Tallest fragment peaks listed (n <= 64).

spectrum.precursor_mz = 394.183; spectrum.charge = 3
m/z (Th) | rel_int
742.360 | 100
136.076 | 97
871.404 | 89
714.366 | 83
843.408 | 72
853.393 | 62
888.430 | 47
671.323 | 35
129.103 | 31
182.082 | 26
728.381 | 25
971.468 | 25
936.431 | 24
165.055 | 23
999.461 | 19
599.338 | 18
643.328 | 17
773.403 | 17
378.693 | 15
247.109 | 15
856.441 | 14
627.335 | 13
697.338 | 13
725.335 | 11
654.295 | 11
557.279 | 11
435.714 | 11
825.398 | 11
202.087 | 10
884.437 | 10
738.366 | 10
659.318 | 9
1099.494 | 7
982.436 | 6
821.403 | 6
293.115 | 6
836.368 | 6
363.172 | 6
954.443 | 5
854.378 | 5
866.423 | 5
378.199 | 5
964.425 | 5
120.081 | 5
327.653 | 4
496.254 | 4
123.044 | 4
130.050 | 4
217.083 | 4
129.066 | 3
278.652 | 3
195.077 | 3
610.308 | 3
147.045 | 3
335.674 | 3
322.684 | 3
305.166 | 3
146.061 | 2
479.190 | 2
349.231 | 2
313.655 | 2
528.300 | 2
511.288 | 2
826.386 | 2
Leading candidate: DERRNAEQY
Chance of being right: 0.99
Alternative assignments: none in contention
Mods: none
Molecular formula: C47H73N17O19
Calculated monoisotopic mass: 1179.5269 Da
Intensity explained: 63%
Backbone bonds with an ion: 5 of 8
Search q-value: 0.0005
Protein match: Myosin-9 (MYH9, P35579)
Protein positions: 1853-1861
Residues whose order the peaks leave open: D1-R4
Peak labels:
- b6, 742.36
- immonium Y, 136.08
- b7, 871.40
- a6, 714.37
- a7, 843.41
- b7-H2O, 853.39
- b5, 671.32
- y1, 182.08
- a8, 971.47
- b8, 999.46
- a5, 643.33
- b6-NH3, 725.34
- b5-NH3, 654.30
- b4, 557.28
- b8-NH3, 982.44
- y2-NH3, 293.12
- b6-NH3^2, 363.17
- b7-NH3, 854.38
- b5-NH3^2, 327.65
- a2, 217.08

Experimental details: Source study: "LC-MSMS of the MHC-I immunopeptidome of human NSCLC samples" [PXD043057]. Source species: Homo sapiens. Conditions of this sample: material: lung tumor tissue; clinical group: non-small cell lung carcinoma; extract: MHC class I immunoprecipitation (W6/32), eluted peptides. No enzymatic digestion preceded the measurement of these peptides. What were the spectra measured on? orbitrap.